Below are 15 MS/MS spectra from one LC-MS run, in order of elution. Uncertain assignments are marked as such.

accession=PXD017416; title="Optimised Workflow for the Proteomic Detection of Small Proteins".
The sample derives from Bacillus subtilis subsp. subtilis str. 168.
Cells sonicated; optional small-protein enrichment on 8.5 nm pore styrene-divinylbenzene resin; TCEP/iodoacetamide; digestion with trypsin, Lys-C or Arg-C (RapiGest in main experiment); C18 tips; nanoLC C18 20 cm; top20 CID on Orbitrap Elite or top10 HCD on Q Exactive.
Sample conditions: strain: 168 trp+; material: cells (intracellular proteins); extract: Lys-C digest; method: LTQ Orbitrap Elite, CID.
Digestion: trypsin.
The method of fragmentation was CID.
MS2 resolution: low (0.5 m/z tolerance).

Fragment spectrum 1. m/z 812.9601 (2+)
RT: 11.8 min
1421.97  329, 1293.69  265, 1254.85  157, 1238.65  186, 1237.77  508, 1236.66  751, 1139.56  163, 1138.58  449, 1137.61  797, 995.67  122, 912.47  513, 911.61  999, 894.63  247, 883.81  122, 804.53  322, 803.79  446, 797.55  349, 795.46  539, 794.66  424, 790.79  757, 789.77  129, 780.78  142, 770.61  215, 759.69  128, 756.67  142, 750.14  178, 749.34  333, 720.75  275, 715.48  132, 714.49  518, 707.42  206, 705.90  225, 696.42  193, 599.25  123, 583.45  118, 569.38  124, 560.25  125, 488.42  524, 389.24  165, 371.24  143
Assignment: LTRGLGAGANPEVGK(cam)K [60%] / LTRGLGAGANPEVGKK(cam) [15%]
Too few site-determining ions to place the modification firmly.
Annotation, assuming the first: 389.24 -> y3, 488.42 -> y4, 714.49 -> y6, 1254.85 -> y13, 705.90 -> y14++, 756.67 -> y15++, 371.24 -> b3, 797.55 -> b9, 911.61 -> b10, 1137.61 -> b12, 569.38 -> b12++, 1236.66 -> b13, 1293.69 -> b14, 696.42 -> y6-H2O, 894.63 -> b10-NH3, 803.79 -> prec-H2O++, 715.48 -> y6 isotope, 912.47 -> b10 isotope, 1138.58 -> b12 isotope, 1237.77 -> b13 isotope

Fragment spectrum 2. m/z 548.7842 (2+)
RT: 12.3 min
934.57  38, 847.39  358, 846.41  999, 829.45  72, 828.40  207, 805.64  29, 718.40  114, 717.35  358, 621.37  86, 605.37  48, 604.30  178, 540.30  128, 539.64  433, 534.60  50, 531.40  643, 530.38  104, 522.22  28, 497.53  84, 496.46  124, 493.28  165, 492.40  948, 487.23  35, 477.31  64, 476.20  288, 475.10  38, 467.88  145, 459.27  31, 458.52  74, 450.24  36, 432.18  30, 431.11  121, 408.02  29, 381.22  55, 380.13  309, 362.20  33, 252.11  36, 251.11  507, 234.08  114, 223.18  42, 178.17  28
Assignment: LHELKPSEGS [99%]
Mods: none
Intensity explained: 77%
Source protein: Large ribosomal subunit protein uL15 (rplO, P19946)
Cleavage: one end was not made by the enzyme
Annotation: 476.20 -> y5, 604.30 -> y6, 717.35 -> y7, 846.41 -> y8, 492.40 -> y9++, 251.11 -> b2, 380.13 -> b3, 493.28 -> b4, 621.37 -> b5, 805.64 -> b7, 934.57 -> b8, 467.88 -> b8++, 496.46 -> b9++, 828.40 -> y8-H2O, 234.08 -> b2-NH3, 362.20 -> b3-H2O, 223.18 -> a2, 539.64 -> prec-H2O++, 381.22 -> b3 isotope, 477.31 -> y5 isotope, 605.37 -> y6 isotope, 847.39 -> y8 isotope

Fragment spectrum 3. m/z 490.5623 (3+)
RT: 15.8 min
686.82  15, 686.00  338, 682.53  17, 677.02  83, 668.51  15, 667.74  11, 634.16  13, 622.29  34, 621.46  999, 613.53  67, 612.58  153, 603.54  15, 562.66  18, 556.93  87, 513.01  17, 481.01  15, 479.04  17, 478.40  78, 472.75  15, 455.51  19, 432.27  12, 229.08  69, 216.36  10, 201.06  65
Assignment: VEETTSEFDREK [90%]
Mods: none
Intensity explained: 82%
Source protein: Chaperonin GroEL (groEL, P28598)
Cleavage: one end was not made by the enzyme
Annotation: 556.93 -> y9++, 621.46 -> y10++, 686.00 -> y11++, 229.08 -> b2, 677.02 -> y11-H2O++, 201.06 -> a2, 612.58 -> y10-H2O++ or y10-NH3++

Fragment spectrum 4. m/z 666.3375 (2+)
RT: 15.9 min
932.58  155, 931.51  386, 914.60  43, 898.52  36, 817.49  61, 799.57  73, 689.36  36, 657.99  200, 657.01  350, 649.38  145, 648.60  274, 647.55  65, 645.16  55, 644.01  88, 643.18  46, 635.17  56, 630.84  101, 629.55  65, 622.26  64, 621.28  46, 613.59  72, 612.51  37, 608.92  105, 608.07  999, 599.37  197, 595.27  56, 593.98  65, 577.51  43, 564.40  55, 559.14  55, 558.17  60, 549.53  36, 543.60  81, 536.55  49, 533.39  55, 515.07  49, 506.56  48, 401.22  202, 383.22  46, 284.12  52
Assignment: AAQYVRQNPGEV [99%]
Mods: none
Intensity explained: 54%
Source protein: Alkyl hydroperoxide reductase C (ahpC, P80239)
Cleavage: one end was not made by the enzyme
Annotation: 401.22 -> y4, 898.52 -> y8, 630.84 -> y11++, 533.39 -> b5, 689.36 -> b6, 817.49 -> b7, 931.51 -> b8, 543.60 -> b10++, 608.07 -> b11++, 383.22 -> y4-H2O, 914.60 -> b8-NH3, 657.01 -> prec-H2O++, 932.58 -> b8 isotope

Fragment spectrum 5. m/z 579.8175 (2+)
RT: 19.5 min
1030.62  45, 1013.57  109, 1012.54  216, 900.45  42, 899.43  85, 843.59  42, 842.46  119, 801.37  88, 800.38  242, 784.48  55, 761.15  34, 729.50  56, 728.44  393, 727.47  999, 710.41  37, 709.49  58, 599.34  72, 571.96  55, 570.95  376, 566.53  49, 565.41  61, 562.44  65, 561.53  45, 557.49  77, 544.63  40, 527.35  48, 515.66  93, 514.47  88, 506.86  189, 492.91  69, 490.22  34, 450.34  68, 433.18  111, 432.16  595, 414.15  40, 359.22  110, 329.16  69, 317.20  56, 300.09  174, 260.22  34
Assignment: M(cam)KDPRDVLK [40%] / MK(cam)DPRDVLK [35%]
Too few site-determining ions to place the modification firmly.
Annotation, assuming the first: 260.22 -> y2, 359.22 -> y3, 727.47 -> y6, 842.46 -> y7, 317.20 -> b2, 432.16 -> b3, 800.38 -> b6, 899.43 -> b7, 1012.54 -> b8, 506.86 -> b8++, 709.49 -> y6-H2O, 300.09 -> b2-NH3, 414.15 -> b3-H2O, 570.95 -> prec-H2O++, 433.18 -> b3 isotope, 728.44 -> y6 isotope, 801.37 -> b6 isotope, 843.59 -> y7 isotope, 900.45 -> b7 isotope, 1013.57 -> b8 isotope

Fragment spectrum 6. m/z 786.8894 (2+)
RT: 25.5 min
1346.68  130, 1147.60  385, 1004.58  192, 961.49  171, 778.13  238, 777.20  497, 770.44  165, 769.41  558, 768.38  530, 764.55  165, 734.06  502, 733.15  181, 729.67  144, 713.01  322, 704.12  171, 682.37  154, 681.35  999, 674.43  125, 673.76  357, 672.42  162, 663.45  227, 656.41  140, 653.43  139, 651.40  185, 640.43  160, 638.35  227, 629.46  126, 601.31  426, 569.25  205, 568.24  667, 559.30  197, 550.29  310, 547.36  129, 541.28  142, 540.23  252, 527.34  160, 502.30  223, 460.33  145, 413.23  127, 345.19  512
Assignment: LIAQGEDEQEALEK [85%]
Mods: none
Intensity explained: 14%
Source protein: HPr-like protein Crh (crh, O06976)
Cleavage: one end was not made by the enzyme
Annotation: 460.33 -> y4, 961.49 -> y8, 1147.60 -> y10, 638.35 -> y11++, 1346.68 -> y12, 673.76 -> y12++, 629.46 -> y11-H2O++

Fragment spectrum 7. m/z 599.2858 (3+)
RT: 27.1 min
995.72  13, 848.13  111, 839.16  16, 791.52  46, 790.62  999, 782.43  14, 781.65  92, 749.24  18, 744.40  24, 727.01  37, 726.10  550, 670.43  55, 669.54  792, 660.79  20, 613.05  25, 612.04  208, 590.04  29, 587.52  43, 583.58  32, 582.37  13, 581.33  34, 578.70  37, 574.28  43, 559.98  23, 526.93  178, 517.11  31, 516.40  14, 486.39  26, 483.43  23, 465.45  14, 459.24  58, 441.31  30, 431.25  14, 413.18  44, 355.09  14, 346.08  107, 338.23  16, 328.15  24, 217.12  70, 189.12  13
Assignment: TDEIDGISNRTEFNGK [99%]
Mods: none
Intensity explained: 85%
Source protein: Flagellin (hag, P02968)
Cleavage: one end was not made by the enzyme
Annotation: 483.43 -> y8++, 526.93 -> y9++, 583.58 -> y10++, 612.04 -> y11++, 669.54 -> y12++, 726.10 -> y13++, 790.62 -> y14++, 848.13 -> y15++, 217.12 -> b2, 346.08 -> b3, 459.24 -> b4, 574.28 -> b5, 744.40 -> b7, 781.65 -> y14-H2O++, 328.15 -> b3-H2O, 441.31 -> b4-H2O

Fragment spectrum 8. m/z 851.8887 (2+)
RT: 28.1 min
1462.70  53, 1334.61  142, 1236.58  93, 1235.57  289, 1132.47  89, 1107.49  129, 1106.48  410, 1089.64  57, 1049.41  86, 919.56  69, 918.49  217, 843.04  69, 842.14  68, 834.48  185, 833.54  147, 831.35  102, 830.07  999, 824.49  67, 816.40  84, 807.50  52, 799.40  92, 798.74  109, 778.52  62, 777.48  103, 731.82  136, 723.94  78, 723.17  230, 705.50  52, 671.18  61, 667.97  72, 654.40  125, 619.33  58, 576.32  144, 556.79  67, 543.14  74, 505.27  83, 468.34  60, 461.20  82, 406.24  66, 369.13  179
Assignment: (+26)-TLQVEGMSC(cam)QHC(cam)VK [85%]
Mods: an acetaldehyde adduct on the N-terminus, carbamidomethylation on C9 and carbamidomethylation on C12
Intensity explained: 43%
Source protein: Copper chaperone CopZ (copZ, O32221)
Annotation: 406.24 -> y3, 831.35 -> y6, 918.49 -> y7, 1049.41 -> y8, 1106.48 -> y9, 1235.57 -> y10, 1334.61 -> y11, 667.97 -> y11++, 1462.70 -> y12, 731.82 -> y12++, 369.13 -> b3, 468.34 -> b4, 654.40 -> b6, 843.04 -> prec-H2O++, 919.56 -> y7 isotope, 1107.49 -> y9 isotope, 1236.58 -> y10 isotope

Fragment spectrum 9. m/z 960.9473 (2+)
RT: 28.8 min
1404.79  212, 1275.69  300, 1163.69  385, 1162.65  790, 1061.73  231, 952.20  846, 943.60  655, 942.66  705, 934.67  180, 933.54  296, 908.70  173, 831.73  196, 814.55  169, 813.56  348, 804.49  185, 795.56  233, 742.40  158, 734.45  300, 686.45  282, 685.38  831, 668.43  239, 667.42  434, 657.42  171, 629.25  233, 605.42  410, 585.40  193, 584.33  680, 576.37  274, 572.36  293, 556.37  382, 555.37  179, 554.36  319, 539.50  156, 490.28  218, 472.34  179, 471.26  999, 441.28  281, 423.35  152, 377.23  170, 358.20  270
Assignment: QMAGEEITQEEVTQ(deam)AQK [50%] / QMAGEEITQEEVTQAQ(deam)K [45%]
Too few site-determining ions to place the modification firmly.
Source protein: UPF0342 protein YheA (yheA, O07542)
Annotation, assuming the first: 576.37 -> y5, 804.49 -> y7, 933.54 -> y8, 1061.73 -> y9, 1162.65 -> y10, 1275.69 -> y11, 1404.79 -> y12, 831.73 -> y15++, 657.42 -> y6-H2O, 629.25 -> b6-NH3, 742.40 -> b7-NH3, 952.20 -> prec-H2O++, 934.67 -> y8 isotope, 1163.69 -> y10 isotope

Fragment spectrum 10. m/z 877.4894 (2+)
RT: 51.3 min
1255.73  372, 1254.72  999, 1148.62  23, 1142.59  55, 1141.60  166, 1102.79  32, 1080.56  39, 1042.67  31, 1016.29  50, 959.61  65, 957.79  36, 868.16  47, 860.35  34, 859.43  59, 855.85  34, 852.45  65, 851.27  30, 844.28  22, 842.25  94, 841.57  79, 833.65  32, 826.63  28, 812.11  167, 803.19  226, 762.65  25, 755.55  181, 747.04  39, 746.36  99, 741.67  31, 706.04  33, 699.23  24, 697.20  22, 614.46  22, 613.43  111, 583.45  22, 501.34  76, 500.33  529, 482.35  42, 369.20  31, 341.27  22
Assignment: VRVIDAGDTDVLPGTLL [90%]
Mods: none
Intensity explained: 76%
Source protein: DNA-directed RNA polymerase subunit beta' (rpoC, P37871)
Cleavage: one end was not made by the enzyme
Annotation: 500.33 -> y5, 613.43 -> y6, 583.45 -> b5, 826.63 -> b8, 1042.67 -> b10, 1141.60 -> b11, 1254.72 -> b12, 755.55 -> b15++, 812.11 -> b16++, 482.35 -> y5-H2O, 746.36 -> b15-H2O++, 803.19 -> b16-H2O++, 501.34 -> y5 isotope, 614.46 -> y6 isotope, 1142.59 -> b11 isotope, 1255.73 -> b12 isotope

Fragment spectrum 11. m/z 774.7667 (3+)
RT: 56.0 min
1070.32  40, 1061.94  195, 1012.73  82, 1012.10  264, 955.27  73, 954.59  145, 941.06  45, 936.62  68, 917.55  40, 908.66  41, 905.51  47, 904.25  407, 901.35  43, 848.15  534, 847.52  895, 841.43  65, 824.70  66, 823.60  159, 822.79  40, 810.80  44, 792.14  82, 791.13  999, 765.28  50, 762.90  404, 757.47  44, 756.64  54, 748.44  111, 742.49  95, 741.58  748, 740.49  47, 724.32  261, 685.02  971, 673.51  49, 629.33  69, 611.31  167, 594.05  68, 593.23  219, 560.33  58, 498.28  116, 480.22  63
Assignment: EAVDTLIVIPNDRILE(cam)IVDK [15%] / EAVDTLIVIPND(cam)RILEIVDK [10%] / EAVDTLIVIPNDRILEIVD(cam)K [10%]
Too few site-determining ions to place the modification firmly.
Annotation, assuming the first: 685.02 -> y11++, 741.58 -> y12++, 791.13 -> y13++, 847.52 -> y14++, 904.25 -> y15++, 1012.10 -> y17++, 1061.94 -> y18++, 629.33 -> b6, 841.43 -> b8, 498.28 -> b5-H2O, 611.31 -> b6-H2O, 724.32 -> b7-H2O, 936.62 -> b9-H2O, 954.59 -> b9 or y16++

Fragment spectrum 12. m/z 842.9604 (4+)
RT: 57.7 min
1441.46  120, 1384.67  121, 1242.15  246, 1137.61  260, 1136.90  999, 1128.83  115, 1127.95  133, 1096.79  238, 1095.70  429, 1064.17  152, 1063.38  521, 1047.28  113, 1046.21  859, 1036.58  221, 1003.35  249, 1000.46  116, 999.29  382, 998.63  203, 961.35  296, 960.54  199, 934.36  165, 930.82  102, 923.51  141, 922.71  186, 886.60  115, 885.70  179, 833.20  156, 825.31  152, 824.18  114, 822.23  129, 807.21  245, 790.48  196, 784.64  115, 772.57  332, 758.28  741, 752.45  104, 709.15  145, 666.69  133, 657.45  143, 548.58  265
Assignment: LVDLNVERVDKEEQSIEQFPLIDGLIINK with an M+2 precursor [60%] / LVDLN(deam)VERVDKEEQSIEQFPLIDGLIINK with an M+1 precursor [20%] / LVDLNVERVDKEEQSIEQ(deam)FPLIDGLIINK with an M+1 precursor [5%]
The 1 Da shift has two readings: isotope or deamidation.
Source protein: Uncharacterized protein YwpF (ywpF, P94588)
Annotation, assuming the first: 657.45 -> y6, 772.57 -> y7, 885.70 -> y8, 998.63 -> y9, 1095.70 -> y10, 548.58 -> y10++, 807.21 -> y14++, 934.36 -> b16++, 999.29 -> b17++, 666.69 -> b17+++, 1063.38 -> b18++, 1136.90 -> b19++, 758.28 -> b19+++, 1384.67 -> b24++, 1036.58 -> b27+++, 886.60 -> y8 isotope, 1096.79 -> y10 isotope

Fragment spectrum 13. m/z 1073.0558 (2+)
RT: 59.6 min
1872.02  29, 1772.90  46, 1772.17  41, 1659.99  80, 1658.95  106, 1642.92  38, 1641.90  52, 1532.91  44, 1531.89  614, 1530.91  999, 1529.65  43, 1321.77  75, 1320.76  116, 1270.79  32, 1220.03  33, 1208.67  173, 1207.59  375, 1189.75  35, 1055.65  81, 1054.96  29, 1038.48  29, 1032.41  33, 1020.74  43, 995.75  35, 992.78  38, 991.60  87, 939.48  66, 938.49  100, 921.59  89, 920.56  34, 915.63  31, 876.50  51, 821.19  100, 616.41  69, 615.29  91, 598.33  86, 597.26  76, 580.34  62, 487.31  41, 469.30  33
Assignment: SNDGLQPLIESDFIEIVQK [99%]
Mods: none
Intensity explained: 86%
Source protein: D-3-phosphoglycerate dehydrogenase (serA, P35136)
Cleavage: one end was not made by the enzyme
Annotation: 616.41 -> y5, 876.50 -> y7, 991.60 -> y8, 1207.59 -> y10, 1320.76 -> y11, 1530.91 -> y13, 1658.95 -> y14, 1772.17 -> y15, 615.29 -> b6, 938.49 -> b9, 1529.65 -> b14, 1189.75 -> y10-H2O, 821.19 -> y14-H2O++, 1020.74 -> y18-H2O++, 469.30 -> b5-H2O, 597.26 -> b6-H2O, 598.33 -> b6-NH3, 920.56 -> b9-H2O, 921.59 -> b9-NH3, 939.48 -> b9 isotope, 992.78 -> y8 isotope, 1208.67 -> y10 isotope, 1321.77 -> y11 isotope, 1531.89 -> y13 isotope, 1659.99 -> y14 isotope

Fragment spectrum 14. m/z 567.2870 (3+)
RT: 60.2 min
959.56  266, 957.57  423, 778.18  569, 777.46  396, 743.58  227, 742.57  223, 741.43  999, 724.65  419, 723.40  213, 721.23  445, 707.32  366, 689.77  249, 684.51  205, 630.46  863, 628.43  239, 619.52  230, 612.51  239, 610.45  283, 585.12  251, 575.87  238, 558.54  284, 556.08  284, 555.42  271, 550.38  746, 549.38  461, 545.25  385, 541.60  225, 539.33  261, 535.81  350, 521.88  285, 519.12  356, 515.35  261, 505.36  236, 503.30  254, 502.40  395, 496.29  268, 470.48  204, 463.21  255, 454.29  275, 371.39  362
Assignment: EGAEQIISEIQNQLQ [90%]
Mods: none
Intensity explained: 45%
Source protein: Transition state regulatory protein AbrB (abrB, P08874)
Cleavage: one end was not made by the enzyme
Annotation: 502.40 -> y4, 630.46 -> y5, 743.58 -> y6, 959.56 -> y8, 515.35 -> b5, 628.43 -> b6, 741.43 -> b7, 371.39 -> b7++, 957.57 -> b9, 535.81 -> b10++, 721.23 -> b13++, 777.46 -> b14++, 612.51 -> y5-H2O, 610.45 -> b6-H2O, 470.48 -> b9-H2O++, 742.57 -> b7 isotope

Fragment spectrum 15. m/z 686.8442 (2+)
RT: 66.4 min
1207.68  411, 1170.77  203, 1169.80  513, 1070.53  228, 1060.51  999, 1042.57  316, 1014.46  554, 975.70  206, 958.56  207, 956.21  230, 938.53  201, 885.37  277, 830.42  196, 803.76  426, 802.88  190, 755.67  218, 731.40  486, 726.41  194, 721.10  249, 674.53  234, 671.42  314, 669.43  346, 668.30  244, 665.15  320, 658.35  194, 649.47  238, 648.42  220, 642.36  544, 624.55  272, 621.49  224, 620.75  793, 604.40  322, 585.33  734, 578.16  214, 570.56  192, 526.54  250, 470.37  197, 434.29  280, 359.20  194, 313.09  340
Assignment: SIASPSVGDFVFF [99%]
Mods: none
Intensity explained: 33%
Source protein: Probable peptidoglycan endopeptidase LytE (lytE, P54421)
Cleavage: one end was not made by the enzyme
Annotation: 313.09 -> y2, 674.53 -> y5, 731.40 -> y6, 830.42 -> y7, 1014.46 -> y9, 359.20 -> b4, 642.36 -> b7, 1060.51 -> b11, 1207.68 -> b12, 1042.57 -> b11-H2O